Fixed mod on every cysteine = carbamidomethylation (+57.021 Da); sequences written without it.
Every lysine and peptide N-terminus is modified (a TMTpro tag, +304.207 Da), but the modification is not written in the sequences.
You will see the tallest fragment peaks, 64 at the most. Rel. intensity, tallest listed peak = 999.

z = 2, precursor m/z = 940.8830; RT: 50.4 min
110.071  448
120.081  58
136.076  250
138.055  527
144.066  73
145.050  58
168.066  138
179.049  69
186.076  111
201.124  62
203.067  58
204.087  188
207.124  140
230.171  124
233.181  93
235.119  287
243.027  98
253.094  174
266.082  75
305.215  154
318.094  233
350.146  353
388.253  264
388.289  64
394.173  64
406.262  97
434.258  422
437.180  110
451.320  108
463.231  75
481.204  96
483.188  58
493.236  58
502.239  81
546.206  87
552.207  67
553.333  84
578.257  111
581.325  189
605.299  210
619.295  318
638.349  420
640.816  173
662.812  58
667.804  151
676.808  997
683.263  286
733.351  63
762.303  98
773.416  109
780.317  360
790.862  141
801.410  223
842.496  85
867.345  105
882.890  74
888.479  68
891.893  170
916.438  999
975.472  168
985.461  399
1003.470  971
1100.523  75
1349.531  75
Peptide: EFGYDSPHDLDS[Phospho]D
Conf.: 99%
Formula: C72[13C]7H111N16[15N]2O33P | Precursor mass error: +2.1 ppm | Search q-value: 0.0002 | Measured neutral mass: 1879.751 Da | Order not shown by the fragments: S12-D13
Peak labels:
mz,ion
434.26,b(1) +E
581.33,b(2) +F
638.35,b(3) +G
801.41,b(4) +Y
916.44,b(5) +D
1003.47,b(6) +S
1100.52,b(7) +P
619.30,b(8) 2+ +H
676.81,b(9) 2+ +D
733.35,b(10) 2+ +L
790.86,b(11) 2+ +D
203.07,y(2)-H3PO4
318.09,y(3)-H3PO4
546.21,y(5)-H3PO4
683.26,y(6)-H3PO4
780.32,y(7)-H3PO4
867.35,y(8)-H3PO4
1349.53,y(12)-H3PO4
985.46,b(6)-H2O
667.80,b(9)-H2O 2+
406.26,a(1)
553.33,a(2)
773.42,a(4)
975.47,a(6)
891.89,p-H3PO4 2+
207.12,internal PH-CO
235.12,internal PH
253.09,internal HD
350.15,internal PHD
437.18,internal DSPH
463.23,internal PHDL
481.20,internal HDLD
483.19,internal FGYD
578.26,internal PHDLD
110.07,imm(H)
120.08,imm(F)
136.08,imm(Y)
305.22,cleaved tag

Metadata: This one is from Homo sapiens. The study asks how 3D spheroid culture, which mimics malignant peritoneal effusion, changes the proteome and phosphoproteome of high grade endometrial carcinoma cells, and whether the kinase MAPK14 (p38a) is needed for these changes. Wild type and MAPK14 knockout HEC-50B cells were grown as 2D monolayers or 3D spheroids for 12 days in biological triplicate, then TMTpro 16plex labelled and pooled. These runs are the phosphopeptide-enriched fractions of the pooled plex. The sample was digested using trypsin. Recorded with HCD fragmentation (instrument: Orbitrap Exploris 480).